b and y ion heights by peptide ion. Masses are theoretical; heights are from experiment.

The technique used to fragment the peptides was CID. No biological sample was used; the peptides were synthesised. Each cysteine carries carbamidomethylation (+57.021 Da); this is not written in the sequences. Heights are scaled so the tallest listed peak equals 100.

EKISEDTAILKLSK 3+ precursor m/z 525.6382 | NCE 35
234.145 → 3 "y2", 258.145 → 3 "b2", 294.708 → 5 "y5^2", 347.229 → 9 "y3", 351.250 → 15 "y6^2"
371.229 → 7 "b3", 386.768 → 9 "y7^2", 402.193 → 2 "b7^2", 437.292 → 40 "y8^2", 437.711 → 17 "b8^2"
458.261 → 4 "b4", 475.324 → 16 "y4", 494.806 → 17 "y9^2", 550.795 → 4 "b10^2", 559.327 → 14 "y10^2"
587.304 → 4 "b5", 588.408 → 39 "y5", 602.843 → 81 "y11^2", 614.843 → 3 "b11^2", 659.385 → 100 "y12^2"
671.385 → 3 "b12^2", 701.492 → 28 "y6", 702.330 → 21 "b6", 714.901 → 11 "b13^2", 723.432 → 8 "y13^2"
772.529 → 8 "y7", 803.378 → 2 "b7", 873.577 → 3 "y8", 874.415 → 5 "b8", 987.499 → 1 "b9"
988.604 → 2 "y9"

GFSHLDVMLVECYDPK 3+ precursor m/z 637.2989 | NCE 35
215.098 → 3 "b4^2", 244.166 → 35 "y2", 261.632 → 2 "y4^2", 341.647 → 2 "y5^2", 359.193 → 20 "y3"
378.687 → 1 "b7^2", 406.168 → 12 "y6^2", 444.208 → 14 "b8^2", 455.702 → 26 "y7^2", 500.750 → 61 "b9^2"
512.244 → 21 "y8^2", 522.256 → 18 "y4", 542.272 → 3 "b5", 550.284 → 57 "b10^2", 577.765 → 4 "y9^2"
614.805 → 56 "b11^2", 627.299 → 3 "y10^2", 657.299 → 4 "b6", 682.286 → 40 "y5", 684.812 → 3 "y11^2"
694.820 → 14 "b12^2", 741.354 → 2 "y12^2", 756.367 → 9 "b7", 776.352 → 49 "b13^2", 809.884 → 2 "y13^2"
811.329 → 95 "y6", 833.866 → 100 "b14^2", 853.400 → 4 "y14^2", 882.392 → 7 "b15^2", 887.408 → 24 "b8"
910.398 → 38 "y7", 926.934 → 1 "y15^2", 1000.492 → 35 "b9", 1023.482 → 7 "y8", 1099.560 → 18 "b10"
1228.603 → 3 "b11"

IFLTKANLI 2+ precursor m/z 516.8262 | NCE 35
245.186 → 2 "y2", 261.160 → 45 "b2", 374.244 → 9 "b3", 386.750 → 2 "y7^2", 394.737 → 2 "b7^2"
430.266 → 2 "y4", 451.279 → 16 "b8^2", 460.284 → 3 "y8^2", 475.292 → 5 "b4", 558.361 → 6 "y5"
603.386 → 2 "b5", 659.409 → 27 "y6", 674.424 → 2 "b6", 772.493 → 100 "y7", 788.466 → 6 "b7"
901.551 → 13 "b8", 919.561 → 6 "y8"

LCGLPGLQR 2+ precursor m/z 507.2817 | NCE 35
175.119 → 2 "y1", 274.122 → 20 "b2", 303.178 → 3 "y2", 331.143 → 18 "b3", 342.214 → 1 "y6^2"
416.262 → 27 "y3", 444.228 → 42 "b4", 450.740 → 18 "y8^2", 473.283 → 4 "y4", 541.280 → 2 "b5"
570.336 → 100 "y5", 683.420 → 4 "y6", 711.386 → 3 "b7", 740.441 → 58 "y7", 839.444 → 2 "b8"

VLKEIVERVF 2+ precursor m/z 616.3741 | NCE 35
213.160 → 3 "b2", 265.155 → 2 "y2", 292.194 → 2 "b5^2", 325.187 → 1 "y5^2", 341.255 → 8 "b3"
341.729 → 4 "b6^2", 421.256 → 20 "y3", 446.250 → 3 "y7^2", 470.297 → 14 "b4", 484.300 → 66 "b8^2"
510.298 → 2 "y8^2", 533.835 → 100 "b9^2", 550.298 → 27 "y4", 566.840 → 5 "y9^2", 583.381 → 20 "b5"
649.367 → 62 "y5", 682.450 → 10 "b6", 762.451 → 54 "y6", 811.492 → 10 "b7", 891.493 → 45 "y7"
967.594 → 5 "b8", 1066.662 → 5 "b9"